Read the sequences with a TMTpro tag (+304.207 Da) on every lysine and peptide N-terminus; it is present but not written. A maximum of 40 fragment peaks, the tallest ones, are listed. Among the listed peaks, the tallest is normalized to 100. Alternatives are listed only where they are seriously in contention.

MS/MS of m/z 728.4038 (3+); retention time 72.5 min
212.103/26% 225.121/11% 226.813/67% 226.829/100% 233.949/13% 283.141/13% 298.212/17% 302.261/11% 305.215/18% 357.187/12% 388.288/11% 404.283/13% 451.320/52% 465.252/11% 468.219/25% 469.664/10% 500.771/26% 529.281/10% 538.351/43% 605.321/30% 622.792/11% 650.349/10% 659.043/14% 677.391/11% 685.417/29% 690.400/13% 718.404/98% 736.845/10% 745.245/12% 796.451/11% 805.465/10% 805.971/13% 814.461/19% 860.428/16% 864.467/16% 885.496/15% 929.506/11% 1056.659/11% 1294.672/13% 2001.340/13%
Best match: NGELPNAGQLAEFSK, probability 0.99
Mods: only the fixed ones
Molecular formula: C84[13C]14H157N21[15N]4O30
Calculated mass: 2182.1879 Da
Precursor mass error: +0.8 ppm
Share of listed intensity explained: 42%
Bond coverage: 8 of 14
Protein match: Citrate synthase (cit, Q6MK98)
Taxon: Bdellovibrio bacteriovorus
Specificity: one end was not made by the enzyme
Order taken from the database: N1-E3, P5-N6, A7-L10
Interpreted peaks: y1 451.320; y2 538.351; y3 685.417; y4 814.461; y5 885.496; b3 605.321; b4 718.404; b6 929.506; y4-H2O 796.451; int PNA 283.141; int PNAGQ 468.219; cleaved tag 305.215

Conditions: Proteolytic enzyme: trypsin. Spectra were acquired on Orbitrap Fusion Lumos.